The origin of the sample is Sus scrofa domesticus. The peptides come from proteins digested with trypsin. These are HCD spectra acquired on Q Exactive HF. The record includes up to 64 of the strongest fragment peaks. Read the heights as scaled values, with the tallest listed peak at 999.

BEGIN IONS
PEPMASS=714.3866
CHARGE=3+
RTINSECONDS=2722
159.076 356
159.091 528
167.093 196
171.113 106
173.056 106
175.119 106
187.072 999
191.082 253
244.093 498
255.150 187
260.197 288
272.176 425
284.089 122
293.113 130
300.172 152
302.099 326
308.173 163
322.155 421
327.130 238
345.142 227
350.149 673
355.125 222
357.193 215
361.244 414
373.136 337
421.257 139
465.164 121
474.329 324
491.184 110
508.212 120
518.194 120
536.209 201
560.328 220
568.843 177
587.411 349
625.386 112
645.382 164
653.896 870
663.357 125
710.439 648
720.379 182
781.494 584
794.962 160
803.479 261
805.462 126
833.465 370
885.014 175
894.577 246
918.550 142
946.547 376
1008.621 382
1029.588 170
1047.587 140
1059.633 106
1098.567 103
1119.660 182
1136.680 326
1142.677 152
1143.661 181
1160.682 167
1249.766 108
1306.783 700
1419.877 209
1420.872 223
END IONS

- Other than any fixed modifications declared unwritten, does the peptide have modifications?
  Yes, record carbamidomethylation on H13.

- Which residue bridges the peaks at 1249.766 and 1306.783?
  gap=57.017; residue=glycine (G); residue mass=57.021

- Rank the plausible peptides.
  ADGEYWLGLQNLH(+57.02)LLTLK
Certainty: probable

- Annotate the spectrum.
  - 159.076: a2
- 159.091: Imm-W
- 171.113: int LG
- 173.056: int DG
- 187.072: b2
- 244.093: b3
- 260.197: y2
- 272.176: int WL-CO
- 284.089: int DGE-H2O
- 293.113: int EY
- 300.172: int WL
- 302.099: int DGE
- 308.173: int LH(+57.02)
- 322.155: int YW-CO
- 345.142: a4
- 350.149: int YW
- 355.125: b4-H2O
- 357.193: int WLG
- 361.244: y3
- 373.136: b4
- 421.257: int LH(+57.02)L
- 465.164: int DGEY
- 474.329: y4
- 518.194: b5-H2O
- 560.328: y9-NH3^2
- 568.843: y9^2
- 587.411: y5
- 625.386: y10^2
- 645.382: y11-NH3^2
- 653.896: y11^2
- 710.439: y12^2
- 781.494: y6
- 794.962: y13-NH3^2
- 803.479: y13^2
- 885.014: y14^2
- 894.577: y7
- 1008.621: y8
- 1119.660: y9-NH3
- 1136.680: y9
- 1249.766: y10
- 1306.783: y11
- 1419.877: y12
- 1420.872: y12 13C

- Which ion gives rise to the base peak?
  m/z: 187.072 | Ion: b2 | Description: the first 2 residues (AD), charge 1+

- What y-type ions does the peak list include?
  y2, y3, y4, y5, y6, y7, y8, y9, y10, y11, y12, y13 and y14.

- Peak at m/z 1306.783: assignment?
  m/z 1306.783, ion y11, the last 11 residues (GLQNLHLLTLK), charge 1+.

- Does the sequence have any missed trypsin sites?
  No.